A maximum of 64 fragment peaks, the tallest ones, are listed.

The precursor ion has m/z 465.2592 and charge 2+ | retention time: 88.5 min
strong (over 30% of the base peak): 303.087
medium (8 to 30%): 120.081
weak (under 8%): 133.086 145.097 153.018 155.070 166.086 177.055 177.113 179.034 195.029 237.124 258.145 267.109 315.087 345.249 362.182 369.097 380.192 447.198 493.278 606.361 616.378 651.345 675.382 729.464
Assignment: HEIILSAF (near certain)
PTMs: none | Explained intensity: 19% | Cleavages seen: 6 of 7 | Species: Homo sapiens | Measured neutral mass: 928.504 Da
Assigned peaks:
y1	166.086
y2	237.124
b2	267.109
b3	380.192
b4	493.278
b5	606.361
b3-H2O	362.182
b6-H2O	675.382
Imm-F	120.081

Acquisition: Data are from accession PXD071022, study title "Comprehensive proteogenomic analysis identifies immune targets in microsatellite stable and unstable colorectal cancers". The sample analysed here came from Homo sapiens. Frozen tumour tissue was homogenised and lysed in CHAPS. MHC I complexes were immunoprecipitated with W6/32, eluted with acid and peptides desalted on C18 stage tips. Runs used a nanoLC Aurora 25 cm C18 column with a 106 min gradient on an Orbitrap Ascend in DDA mode. Conditions of this sample: material: primary tumor tissue (large intestine); clinical group: colorectal adenocarcinoma; extract: HLA class I peptides (W6/32 immunoprecipitation). No protease step here; the peptides were measured undigested. The peptides were measured on Orbitrap Ascend.